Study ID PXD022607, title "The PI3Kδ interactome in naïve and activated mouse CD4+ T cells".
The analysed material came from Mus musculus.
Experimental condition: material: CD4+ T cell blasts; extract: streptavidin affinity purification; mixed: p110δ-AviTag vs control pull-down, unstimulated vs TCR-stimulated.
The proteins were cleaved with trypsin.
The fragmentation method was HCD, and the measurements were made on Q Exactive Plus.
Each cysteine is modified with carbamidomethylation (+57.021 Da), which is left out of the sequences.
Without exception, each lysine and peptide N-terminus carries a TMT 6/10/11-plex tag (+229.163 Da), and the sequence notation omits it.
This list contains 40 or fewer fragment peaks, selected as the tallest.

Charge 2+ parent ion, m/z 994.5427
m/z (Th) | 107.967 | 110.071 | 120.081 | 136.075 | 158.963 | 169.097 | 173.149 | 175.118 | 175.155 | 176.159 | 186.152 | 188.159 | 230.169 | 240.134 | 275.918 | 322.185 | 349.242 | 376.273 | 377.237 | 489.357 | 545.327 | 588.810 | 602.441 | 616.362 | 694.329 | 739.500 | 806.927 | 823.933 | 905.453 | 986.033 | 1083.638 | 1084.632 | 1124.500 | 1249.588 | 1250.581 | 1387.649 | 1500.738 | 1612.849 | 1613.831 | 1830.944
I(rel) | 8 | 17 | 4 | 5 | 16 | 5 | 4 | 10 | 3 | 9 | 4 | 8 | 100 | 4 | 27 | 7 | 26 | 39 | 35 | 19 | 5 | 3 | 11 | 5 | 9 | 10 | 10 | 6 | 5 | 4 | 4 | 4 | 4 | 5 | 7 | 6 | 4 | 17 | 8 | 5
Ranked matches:
1. FPAASSDNTEHLIK	almost certain, 99%
Formula: C83[13C]8H144N20[15N]2O27 | Theoretical neutral mass: 1987.0780 Da | Precursor mass error: -3.6 ppm | Bond coverage: 8 of 13 | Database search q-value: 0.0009 | Protein match: Phosphatidylinositol 3-kinase regulatory subunit alpha (Pik3r1, P26450) | Location: 275-288 | Protein's organism: Mus musculus | Neutral mass: 1987.071 Da
Assignments: y(1) at 376.273 | y(2) at 489.357 | y(3) at 602.441 | y(4) at 739.500 | y(7) at 1083.638 | b(1) at 377.237 | b(3) at 545.327 | b(4) at 616.362 | b(7) at 905.453 | b(10) at 1249.588 | a(1) at 349.242 | p-NH3++ at 986.033 | int. PA at 169.097 | int. PAA at 240.134 | imm(H) at 110.071 | imm(F) at 120.081 | tag ion at 230.169 | y(7) M+1 at 1084.632 | b(10) M+1 at 1250.581